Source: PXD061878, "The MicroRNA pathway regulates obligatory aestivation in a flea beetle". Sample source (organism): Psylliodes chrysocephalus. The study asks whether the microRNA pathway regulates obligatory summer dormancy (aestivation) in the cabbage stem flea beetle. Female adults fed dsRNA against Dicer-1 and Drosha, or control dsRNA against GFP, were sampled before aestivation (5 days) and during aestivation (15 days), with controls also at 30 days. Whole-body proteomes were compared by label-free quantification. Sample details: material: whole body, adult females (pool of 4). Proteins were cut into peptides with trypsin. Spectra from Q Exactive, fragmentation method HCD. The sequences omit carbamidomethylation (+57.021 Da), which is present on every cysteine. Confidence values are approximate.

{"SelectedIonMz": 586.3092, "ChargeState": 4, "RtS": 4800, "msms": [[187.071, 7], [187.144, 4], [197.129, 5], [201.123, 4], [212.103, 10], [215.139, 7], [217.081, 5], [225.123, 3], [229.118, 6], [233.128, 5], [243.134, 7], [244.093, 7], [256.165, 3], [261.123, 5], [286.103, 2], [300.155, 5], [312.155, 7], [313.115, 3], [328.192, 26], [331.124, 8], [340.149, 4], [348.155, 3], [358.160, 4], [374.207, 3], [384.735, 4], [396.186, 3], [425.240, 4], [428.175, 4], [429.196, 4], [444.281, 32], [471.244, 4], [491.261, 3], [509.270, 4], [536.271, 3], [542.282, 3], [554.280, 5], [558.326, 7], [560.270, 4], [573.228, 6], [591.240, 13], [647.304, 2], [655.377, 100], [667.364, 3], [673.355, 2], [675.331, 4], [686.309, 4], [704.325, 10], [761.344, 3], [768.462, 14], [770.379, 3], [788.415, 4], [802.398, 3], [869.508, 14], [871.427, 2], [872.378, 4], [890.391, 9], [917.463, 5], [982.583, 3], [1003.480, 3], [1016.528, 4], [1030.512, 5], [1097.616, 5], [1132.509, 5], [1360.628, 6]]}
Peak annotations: 655.377 = y6, 444.281 = y4, 328.192 = y6^2, 869.508 = y8, 768.462 = y7, 591.240 = b6, 212.103 = int(PN), 704.325 = b7, 890.391 = b9, 331.124 = b4, 558.326 = y5, 243.134 = int(EI), 187.071 = int(GE), 244.093 = b3, 215.139 = int(LT), 573.228 = b6-18, 1360.628 = b13, 229.118 = int(LD), 197.129 = int(LT-18), 1097.616 = y10, 300.155 = int(LGE), 1132.509 = b11, 261.123 = int(PY), 217.081 = int(ES), 233.128 = int(PY-28), 358.160 = int(ELD), 201.123 = int(SL), 560.270 = int(PYLGE), 428.175 = b5, 187.144 = int(LT-28), 384.735 = y7^2, 471.244 = int(IELD), 429.196 = int(GEIE), 686.309 = b7-18, 509.270 = int(PNPSL), 872.378 = b9-18, 340.149 = int(ELD-18), 313.115 = b4-18, 1003.480 = b10, 982.583 = y9, 225.123 = int(EI-18), 374.207 = int(PYL), 396.186 = int(PNPS), 348.155 = int(SPY), 761.344 = b8, 673.355 = int(PYLGEI)
Proposed peptide: GGESPYLGEIELDLTLPNPSLK, almost certain
Molecular formula: C105H168N24O36; Precursor error: +1.0 ppm; From protein: Apolipophorin (PSYICH_LOCUS3168, A0A9P0CET2); Location: 1680-1701